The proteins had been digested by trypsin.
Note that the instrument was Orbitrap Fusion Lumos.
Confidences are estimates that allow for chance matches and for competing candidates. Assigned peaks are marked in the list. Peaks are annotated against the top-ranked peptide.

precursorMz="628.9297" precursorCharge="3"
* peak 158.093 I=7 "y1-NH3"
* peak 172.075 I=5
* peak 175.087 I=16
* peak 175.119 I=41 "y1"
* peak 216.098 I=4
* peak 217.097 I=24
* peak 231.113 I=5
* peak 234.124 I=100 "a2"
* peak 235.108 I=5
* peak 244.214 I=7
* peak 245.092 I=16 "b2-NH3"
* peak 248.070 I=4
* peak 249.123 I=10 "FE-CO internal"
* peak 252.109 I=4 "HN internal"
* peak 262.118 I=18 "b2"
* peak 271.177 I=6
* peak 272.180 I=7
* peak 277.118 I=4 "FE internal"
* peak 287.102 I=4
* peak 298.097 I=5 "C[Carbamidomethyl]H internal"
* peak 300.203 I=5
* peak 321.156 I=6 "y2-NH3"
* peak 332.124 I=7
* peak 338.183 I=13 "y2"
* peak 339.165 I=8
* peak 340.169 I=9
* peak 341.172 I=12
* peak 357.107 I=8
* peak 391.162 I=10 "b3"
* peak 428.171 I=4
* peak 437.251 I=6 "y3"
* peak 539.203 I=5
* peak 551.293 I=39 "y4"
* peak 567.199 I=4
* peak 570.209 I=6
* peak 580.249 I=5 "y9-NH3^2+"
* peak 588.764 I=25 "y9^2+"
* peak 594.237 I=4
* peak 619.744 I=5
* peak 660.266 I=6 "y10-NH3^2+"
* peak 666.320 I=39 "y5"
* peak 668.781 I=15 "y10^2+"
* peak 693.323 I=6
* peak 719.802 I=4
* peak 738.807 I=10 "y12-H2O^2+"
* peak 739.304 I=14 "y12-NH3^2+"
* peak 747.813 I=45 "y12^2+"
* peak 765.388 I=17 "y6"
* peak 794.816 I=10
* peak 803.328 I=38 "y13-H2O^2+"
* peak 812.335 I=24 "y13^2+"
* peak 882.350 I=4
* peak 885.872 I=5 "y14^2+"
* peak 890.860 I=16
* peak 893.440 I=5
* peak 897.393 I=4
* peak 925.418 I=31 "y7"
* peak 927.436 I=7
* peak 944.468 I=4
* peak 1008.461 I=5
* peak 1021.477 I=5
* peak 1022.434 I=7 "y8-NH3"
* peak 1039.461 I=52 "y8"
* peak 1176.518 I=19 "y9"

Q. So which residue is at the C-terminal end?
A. That is arginine (R).

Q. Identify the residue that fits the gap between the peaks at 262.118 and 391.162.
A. Observed 129.044, residue mass 129.043, matched to glutamate (E).

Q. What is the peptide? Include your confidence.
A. NFEGTC[Carbamidomethyl]HNC[Carbamidomethyl]VDNVYR
Confidence in the match: 99%